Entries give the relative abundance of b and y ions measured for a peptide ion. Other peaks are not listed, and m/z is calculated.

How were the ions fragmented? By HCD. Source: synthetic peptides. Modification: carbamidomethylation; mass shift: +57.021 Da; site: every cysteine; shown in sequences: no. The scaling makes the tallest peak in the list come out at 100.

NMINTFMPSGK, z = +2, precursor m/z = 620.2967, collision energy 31
[
* 147.1128  2% <y_1>
* 204.1343  6% <y_2>
* 246.0907  47% <b_2>
* 291.1663  6% <y_3>
* 359.1747  24% <b_3>
* 384.1915  1% <y_7(2+)>
* 388.2191  100% <y_4>
* 441.2129  1% <y_8(2+)>
* 473.2177  1% <b_4>
* 497.7549  1% <y_9(2+)>
* 519.2595  22% <y_5>
* 563.2752  1% <y_10(2+)>
* 574.2654  1% <b_5>
* 666.3279  14% <y_6>
* 721.3338  1% <b_6>
* 767.3756  16% <y_7>
* 881.4186  47% <y_8>
* 994.5026  31% <y_9>
* 1125.5431  1% <y_10>
]

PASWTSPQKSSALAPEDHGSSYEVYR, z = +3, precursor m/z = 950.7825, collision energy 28
[
* 169.0972  17% <b_2>
* 175.1190  12% <y_1>
* 256.1292  25% <b_3>
* 437.2507  12% <y_3>
* 442.2085  10% <b_4>
* 549.2542  23% <y_9(2+)>
* 630.2882  14% <b_6>
* 706.8621  7% <b_14(2+)>
* 719.8153  100% <y_12(2+)>
* 755.3339  29% <y_13(2+)>
* 816.3887  8% <y_6>
* 903.4207  7% <y_7>
* 960.4421  50% <y_8>
* 1097.5011  28% <y_9>
* 1111.0297  28% <y_20(2+)>
* 1154.5457  15% <y_21(2+)>
* 1205.0695  7% <y_22(2+)>
* 1212.5280  9% <y_10>
* 1228.5957  7% <b_12>
* 1257.0826  6% <b_24(2+)>
* 1341.6797  11% <b_13>
* 1412.7168  24% <b_14>
* 1438.6233  49% <y_12>
* 1509.6605  11% <y_13>
]

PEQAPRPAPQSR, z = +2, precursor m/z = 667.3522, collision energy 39
[
* 175.1190  78% <y_1>
* 227.1026  83% <b_2>
* 262.1510  12% <y_2>
* 328.1797  4% <y_6(2+)>
* 340.1797  3% <b_6(2+)>
* 355.1612  100% <b_3>
* 424.2247  7% <b_8(2+)>
* 426.1983  28% <b_4>
* 454.7567  25% <y_8(2+)>
* 487.2623  29% <y_4>
* 490.2752  18% <y_9(2+)>
* 523.2511  4% <b_5>
* 536.7803  11% <b_10(2+)>
* 554.3045  78% <y_10(2+)>
* 558.2994  6% <y_5>
* 618.8258  8% <y_11(2+)>
* 655.3522  95% <y_6>
* 679.3522  16% <b_6>
* 776.4050  3% <b_7>
* 847.4421  17% <b_8>
* 944.4948  3% <b_9>
* 1072.5535  6% <b_10>
* 1159.5854  7% <b_11>
]

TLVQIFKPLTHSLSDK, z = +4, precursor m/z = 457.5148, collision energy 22
[
* 147.1128  2% <y_1>
* 215.1390  16% <b_2>
* 314.2074  1% <b_3>
* 343.6770  1% <y_6(2+)>
* 426.9238  1% <b_11(3+)>
* 442.2660  1% <b_4>
* 455.9345  1% <b_12(3+)>
* 462.2558  1% <y_4>
* 462.5977  1% <y_12(3+)>
* 499.2693  8% <y_9(2+)>
* 505.2840  7% <y_13(3+)>
* 538.3068  100% <y_14(3+)>
* 549.2878  2% <y_5>
* 560.9822  1% <b_15(3+)>
* 563.3168  1% <y_10(2+)>
* 576.0015  17% <y_15(3+)>
* 636.8510  5% <y_11(2+)>
* 686.3468  1% <y_6>
* 693.3930  13% <y_12(2+)>
* 757.4223  3% <y_13(2+)>
* 997.5313  1% <y_9>
]

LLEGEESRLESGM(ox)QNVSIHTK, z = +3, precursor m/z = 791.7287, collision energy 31
[
* 147.1128  15% <y_1>
* 227.1754  83% <b_2>
* 248.1605  25% <y_2>
* 385.2194  55% <y_3>
* 498.3035  11% <y_4>
* 537.2740  9% <y_9(2+)>
* 542.2820  10% <b_5>
* 585.3355  40% <y_5>
* 684.4039  10% <y_6>
* 724.3403  8% <b_13(2+)>
* 798.4468  24% <y_7>
* 851.9307  22% <y_15(2+)>
* 914.4578  12% <b_8>
* 916.4520  27% <y_16(2+)>
* 926.5054  15% <y_8>
* 980.9733  11% <y_17(2+)>
* 1009.4840  78% <y_18(2+)>
* 1074.0052  100% <y_19(2+)>
* 1130.5474  27% <y_20(2+)>
* 1217.5942  9% <y_11>
* 1447.6733  9% <b_13>
]

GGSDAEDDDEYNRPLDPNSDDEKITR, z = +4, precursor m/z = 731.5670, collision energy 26
[
* 115.0502  11% <b_2>
* 175.1190  4% <y_1>
* 202.0822  21% <b_3>
* 259.1765  3% <y_4(2+)>
* 276.1666  4% <y_2>
* 317.1092  28% <b_4>
* 323.6978  8% <y_5(2+)>
* 381.2112  6% <y_6(2+)>
* 388.1463  25% <b_5>
* 389.2507  7% <y_3>
* 438.7247  2% <y_7(2+)>
* 482.2407  4% <y_8(2+)>
* 500.5827  1% <y_13(3+)>
* 517.1889  9% <b_6>
* 517.3456  4% <y_4>
* 539.2622  2% <y_9(2+)>
* 552.6165  2% <y_14(3+)>
* 587.7886  100% <y_10(2+)>
* 590.6307  5% <y_15(3+)>
* 632.2158  2% <b_7>
* 644.9852  9% <y_16(3+)>
* 645.3021  16% <y_11(2+)>
* 687.9994  10% <y_17(3+)>
* 726.3417  20% <y_18(3+)>
* 747.2428  1% <b_8>
* 750.3704  12% <y_13(2+)>
* 761.4152  5% <y_6>
* 764.6840  27% <y_19(3+)>
* 803.0263  78% <y_20(3+)>
* 828.4210  4% <y_14(2+)>
* 846.0405  68% <y_21(3+)>
* 862.2697  1% <b_9>
* 869.7195  42% <y_22(3+)>
* 875.3453  2% <b_16(2+)>
* 876.4421  4% <y_7>
* 885.4424  9% <y_15(2+)>
* 908.0619  16% <y_23(3+)>
* 937.0726  3% <y_24(3+)>
* 963.4742  6% <y_8>
* 966.9741  10% <y_16(2+)>
* 1031.4955  5% <y_17(2+)>
* 1077.5171  3% <y_9>
* 1089.0089  3% <y_18(2+)>
* 1146.5223  4% <y_19(2+)>
* 1174.5698  9% <y_10>
* 1204.0359  5% <y_20(2+)>
* 1268.5571  1% <y_21(2+)>
* 1289.5968  1% <y_11>
* 1433.6160  3% <y_25(2+)>
]

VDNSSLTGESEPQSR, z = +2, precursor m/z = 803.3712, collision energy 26
[
* 175.1190  4% <y_1>
* 215.1026  7% <b_2>
* 262.1510  6% <y_2>
* 329.1456  9% <b_3>
* 390.2096  2% <y_3>
* 416.1776  10% <b_4>
* 487.2623  70% <y_4>
* 495.7280  1% <y_9(2+)>
* 503.2096  5% <b_5>
* 552.2700  1% <y_10(2+)>
* 595.7860  1% <y_11(2+)>
* 616.2937  21% <b_6>
* 616.3049  21% <y_5>
* 639.3021  2% <y_12(2+)>
* 696.3235  4% <y_13(2+)>
* 703.3369  37% <y_6>
* 717.3414  7% <b_7>
* 753.8370  2% <y_14(2+)>
* 774.3629  2% <b_8>
* 832.3795  16% <y_7>
* 889.4010  84% <y_8>
* 903.4054  6% <b_9>
* 990.4374  100% <b_10>
* 990.4487  100% <y_9>
* 1103.5327  30% <y_10>
* 1119.4800  5% <b_11>
* 1190.5648  25% <y_11>
* 1277.5968  10% <y_12>
* 1344.5914  1% <b_13>
* 1391.6398  2% <y_13>
* 1431.6234  1% <b_14>
* 1506.6666  1% <y_14>
]

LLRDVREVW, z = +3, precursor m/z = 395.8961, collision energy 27
[
* 192.1419  1% <b_3(2+)>
* 205.0972  26% <y_1>
* 227.1754  1% <b_2>
* 249.6554  1% <b_4(2+)>
* 299.1896  1% <b_5(2+)>
* 304.1656  1% <y_2>
* 344.6925  1% <y_5(2+)>
* 377.2401  14% <b_6(2+)>
* 383.2765  1% <b_3>
* 441.7614  100% <b_7(2+)>
* 480.2565  10% <y_7(2+)>
* 491.2956  53% <b_8(2+)>
* 498.3035  28% <b_4>
* 536.7985  37% <y_8(2+)>
* 589.3093  1% <y_4>
* 597.3719  1% <b_5>
* 688.3777  1% <y_5>
* 803.4046  1% <y_6>
* 882.5156  1% <b_7>
]

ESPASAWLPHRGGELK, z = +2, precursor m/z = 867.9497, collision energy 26
[
* 147.1128  3% <y_1>
* 260.1969  11% <y_2>
* 385.1718  3% <b_4>
* 503.2824  6% <y_5>
* 543.2409  9% <b_6>
* 659.3835  8% <y_6>
* 675.8675  3% <y_12(2+)>
* 729.3203  20% <b_7>
* 738.3549  9% <b_14(2+)>
* 759.9124  60% <y_14(2+)>
* 794.8970  15% <b_15(2+)>
* 803.4285  11% <y_15(2+)>
* 842.4043  27% <b_8>
* 893.4952  100% <y_8>
* 1006.5792  28% <y_9>
* 1192.6586  15% <y_10>
* 1263.6957  11% <y_11>
]

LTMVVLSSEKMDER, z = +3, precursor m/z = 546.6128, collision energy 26
[
* 175.1190  5% <y_1>
* 215.1390  27% <b_2>
* 304.1616  28% <y_2>
* 346.1795  2% <b_3>
* 419.1885  1% <y_3>
* 445.2479  1% <b_4>
* 447.7029  1% <y_7(2+)>
* 491.2189  8% <y_8(2+)>
* 544.3163  1% <b_5>
* 547.7610  21% <y_9(2+)>
* 550.2289  4% <y_4>
* 597.2952  46% <y_10(2+)>
* 646.8294  45% <y_11(2+)>
* 678.3239  4% <y_5>
* 712.3496  100% <y_12(2+)>
* 762.8735  51% <y_13(2+)>
* 807.3665  1% <y_6>
* 894.3986  4% <y_7>
* 981.4306  13% <y_8>
* 1094.5146  8% <y_9>
* 1193.5830  4% <y_10>
]

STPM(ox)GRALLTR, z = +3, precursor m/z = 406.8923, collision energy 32
[
* 175.1190  21% <y_1>
* 189.0870  25% <b_2>
* 276.1666  4% <y_2>
* 365.2401  1% <y_6(2+)>
* 389.2507  8% <y_3>
* 393.7509  35% <y_7(2+)>
* 467.2686  36% <y_8(2+)>
* 472.2551  1% <b_9(2+)>
* 502.3347  3% <y_4>
* 515.7949  100% <y_9(2+)>
* 566.3188  2% <y_10(2+)>
* 573.3719  8% <y_5>
]

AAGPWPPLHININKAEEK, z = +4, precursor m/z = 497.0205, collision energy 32
[
* 143.0815  19% <b_2>
* 147.1128  10% <y_1>
* 200.1030  5% <b_3>
* 276.1554  12% <y_2>
* 399.2192  1% <y_10(3+)>
* 405.1980  3% <y_3>
* 416.2322  1% <y_7(2+)>
* 469.2648  5% <y_12(3+)>
* 473.2536  3% <y_8(2+)>
* 476.2351  11% <y_4>
* 483.2350  1% <b_5>
* 501.6157  50% <y_13(3+)>
* 529.7957  3% <y_9(2+)>
* 563.6422  1% <y_14(3+)>
* 595.9930  1% <y_15(3+)>
* 598.3251  12% <y_10(2+)>
* 604.3301  6% <y_5>
* 654.8671  4% <y_11(2+)>
* 703.3936  30% <y_12(2+)>
* 718.3730  6% <y_6>
* 751.9199  100% <y_13(2+)>
* 831.4570  4% <y_7>
* 844.9596  6% <y_14(2+)>
* 945.5000  8% <y_8>
* 1058.5841  3% <y_9>
* 1195.6429  1% <y_10>
* 1405.7798  1% <y_12>
]